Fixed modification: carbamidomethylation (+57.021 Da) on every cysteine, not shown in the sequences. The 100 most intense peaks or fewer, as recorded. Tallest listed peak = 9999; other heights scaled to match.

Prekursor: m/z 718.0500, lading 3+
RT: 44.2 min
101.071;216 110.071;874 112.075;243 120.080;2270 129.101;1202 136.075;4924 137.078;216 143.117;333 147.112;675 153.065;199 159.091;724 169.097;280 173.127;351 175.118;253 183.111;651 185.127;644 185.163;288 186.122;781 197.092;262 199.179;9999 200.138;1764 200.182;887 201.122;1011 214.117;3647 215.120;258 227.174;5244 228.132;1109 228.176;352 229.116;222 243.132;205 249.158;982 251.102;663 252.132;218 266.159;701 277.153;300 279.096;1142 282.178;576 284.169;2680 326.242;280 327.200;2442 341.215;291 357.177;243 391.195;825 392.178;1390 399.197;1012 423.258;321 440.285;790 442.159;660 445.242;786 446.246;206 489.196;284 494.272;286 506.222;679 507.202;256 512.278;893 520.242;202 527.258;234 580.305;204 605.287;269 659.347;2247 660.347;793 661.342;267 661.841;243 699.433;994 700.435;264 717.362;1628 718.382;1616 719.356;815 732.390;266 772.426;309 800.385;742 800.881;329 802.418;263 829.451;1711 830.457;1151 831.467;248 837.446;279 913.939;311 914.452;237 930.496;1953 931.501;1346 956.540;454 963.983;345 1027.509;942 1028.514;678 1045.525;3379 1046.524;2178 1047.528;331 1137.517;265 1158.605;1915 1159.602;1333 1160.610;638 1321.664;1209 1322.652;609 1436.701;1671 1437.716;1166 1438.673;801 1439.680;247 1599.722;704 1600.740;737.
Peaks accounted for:
147.112,y1 +K
284.169,y2 +H
399.197,y3 +D
512.278,y4 +L
659.347,y5 +F
772.426,y6 +L
829.451,y7 +G
930.496,y8 +T
1045.525,y9 +D
1158.605,y10 +L
1321.664,y11 +Y
1436.701,y12 +D
800.385,y13++ +Y
913.939,y15++ +NL
227.174,b2 +LI
326.242,b3 +V
440.285,b4 +N
129.101,y1-H2O
266.159,y2-H2O
494.272,y4-H2O
1027.509,y9-H2O
423.258,b4-NH3
199.179,a2
186.122,internal-VN-CO
200.138,internal-NL-CO
201.122,internal-LD-CO
214.117,internal-VN
228.132,internal-NL
229.116,internal-LD
249.158,internal-LY-CO
251.102,internal-YD-CO
277.153,internal-LY
279.096,internal-YD
327.200,internal-IVN
391.195,internal-NLY
392.178,internal-LYD
442.159,internal-YDY
506.222,internal-NLYD
507.202,internal-DYLD
110.071,imm. H
120.080,imm. F
136.075,imm. Y
137.078,imm. Y isotope
200.182,a2 isotope
215.120,internal-VN isotope
228.176,b2 isotope
660.347,y5 isotope
800.881,y13++ isotope
830.457,y7 isotope
831.467,y7 2nd isotope
931.501,y8 isotope
1028.514,y9-H2O isotope
1046.524,y9 isotope
1047.528,y9 2nd isotope
1159.602,y10 isotope
1160.610,y10 2nd isotope
1437.716,y12 isotope
Best hit: LIVNLYDYLDTGLFLDHK
Estimated confidence: 0.99
Monoisotopic mass: 2151.1252 Da; Intensity explained: 80%; Cleavages seen: 16 of 17; Species: Vibrio cholerae; Stretches of unproven order: none

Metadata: The sample originates from Vibrio cholerae O1 biovar El Tor str. N16961. Anti-FLAG co-immunoprecipitation from mid-log LB cultures; SP3 cleanup, reduction, alkylation, trypsin digestion; nanoLC on Acclaim PepMap C18 (50 cm) coupled to Q Exactive Plus; Proteome Discoverer SequestHT search. Recorded for this sample: material: cell lysate immunoprecipitate; genotype: wild type with empty vector control; treatment: anti-FLAG pull-down; medium: LB; time: mid-log phase. Protease: trypsin. How were the spectra acquired? On Q Exactive Plus, using HCD.